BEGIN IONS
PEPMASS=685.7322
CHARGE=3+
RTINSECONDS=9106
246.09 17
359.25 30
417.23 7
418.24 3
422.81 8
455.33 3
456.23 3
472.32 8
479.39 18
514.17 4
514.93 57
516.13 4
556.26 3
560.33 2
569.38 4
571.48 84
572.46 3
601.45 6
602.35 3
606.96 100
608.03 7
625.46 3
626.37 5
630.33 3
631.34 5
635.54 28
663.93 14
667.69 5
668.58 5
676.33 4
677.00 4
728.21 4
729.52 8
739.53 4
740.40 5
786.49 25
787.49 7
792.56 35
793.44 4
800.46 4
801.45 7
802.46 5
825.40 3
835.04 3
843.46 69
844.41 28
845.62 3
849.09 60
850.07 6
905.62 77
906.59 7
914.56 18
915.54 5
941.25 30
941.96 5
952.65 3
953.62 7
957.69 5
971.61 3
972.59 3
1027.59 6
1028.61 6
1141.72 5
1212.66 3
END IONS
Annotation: 246.09 y2; 359.25 y3; 472.32 y4; 601.45 y5; 729.52 y6; 786.49 y7; 843.46 y8; 914.56 y9; 1027.59 y10; 957.69 b7; 479.39 b7^2+; 1028.61 b8; 1141.72 b9; 571.48 b9^2+; 1212.66 b10; 635.54 b11^2+; 663.93 b12^2+; 792.56 b14^2+; 849.09 b15^2+; 905.62 b16^2+; 941.25 b17^2+; 455.33 y4-NH3; 626.37 b11-H2O^2+; 602.35 y5 iso1; 787.49 y7 iso1; 915.54 y9 iso1
Possible identities: {"[TMT6plex]-MADAIILAIAGGQELLAR": "near certain"}
PTMs: a TMT 6/10/11-plex tag on the N-terminus; Mass error: -0.6 ppm; Share of listed intensity explained: 63%; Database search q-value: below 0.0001; Protein: Protein transport protein Sec31A (SEC31A, O94979); Protein positions: 595-612; Stretches of unproven order: M1-L7

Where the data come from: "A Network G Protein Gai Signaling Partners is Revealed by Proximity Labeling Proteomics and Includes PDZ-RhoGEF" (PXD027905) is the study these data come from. Species: Homo sapiens. The study used BioID2 proximity labeling in intact cells to find proteins that selectively interact with the GTP-bound (active) form of Gαi1. Biotinylated proteins from cells expressing BioID2-tagged Gαi1 constructs, including a constitutively active mutant, were compared by TMT 10-plex quantitative proteomics. All conditions are multiplexed in one pooled, fractionated sample. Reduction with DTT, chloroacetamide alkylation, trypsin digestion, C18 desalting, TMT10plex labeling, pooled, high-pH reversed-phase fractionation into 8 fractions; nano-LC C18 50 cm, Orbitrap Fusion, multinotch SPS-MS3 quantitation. The proteins were cleaved with trypsin. The spectra come from Orbitrap Fusion, and fragmentation was by CID. Fragment m/z values are accurate only to about 0.5.